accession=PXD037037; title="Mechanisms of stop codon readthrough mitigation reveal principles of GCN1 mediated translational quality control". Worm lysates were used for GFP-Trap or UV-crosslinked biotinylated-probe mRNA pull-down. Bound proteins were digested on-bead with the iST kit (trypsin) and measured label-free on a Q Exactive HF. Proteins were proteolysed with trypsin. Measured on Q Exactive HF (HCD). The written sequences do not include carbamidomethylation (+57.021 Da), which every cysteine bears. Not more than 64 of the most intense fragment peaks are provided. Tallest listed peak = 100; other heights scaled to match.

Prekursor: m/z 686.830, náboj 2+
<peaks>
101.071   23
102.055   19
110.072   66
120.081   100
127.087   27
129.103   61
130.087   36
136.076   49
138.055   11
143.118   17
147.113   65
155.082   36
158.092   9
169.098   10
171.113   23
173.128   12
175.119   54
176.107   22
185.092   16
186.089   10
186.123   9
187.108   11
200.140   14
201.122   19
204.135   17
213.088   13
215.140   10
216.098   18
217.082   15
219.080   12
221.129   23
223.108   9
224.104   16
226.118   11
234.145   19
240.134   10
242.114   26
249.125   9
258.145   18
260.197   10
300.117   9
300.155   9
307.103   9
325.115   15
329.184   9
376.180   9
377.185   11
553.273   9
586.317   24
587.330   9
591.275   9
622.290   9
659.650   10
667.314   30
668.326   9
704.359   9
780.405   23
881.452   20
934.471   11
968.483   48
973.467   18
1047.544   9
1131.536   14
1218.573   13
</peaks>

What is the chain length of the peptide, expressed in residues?
Number of residues: 13.

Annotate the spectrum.
175.12 [y1]; 553.27 [y5]; 667.31 [y6]; 780.41 [y7]; 881.45 [y8]; 968.48 [y9]; 1131.54 [y10]; 1218.57 [y11]; 155.08 [b2]; 242.11 [b3]; 158.09 [y1-NH3]; 224.10 [b3-H2O]; 127.09 [a2]; 329.18 [int TIN]; 136.08 [imm. Y]

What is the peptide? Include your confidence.
GPSYSTINGYTGR 99%

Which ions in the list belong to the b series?
b2 and b3.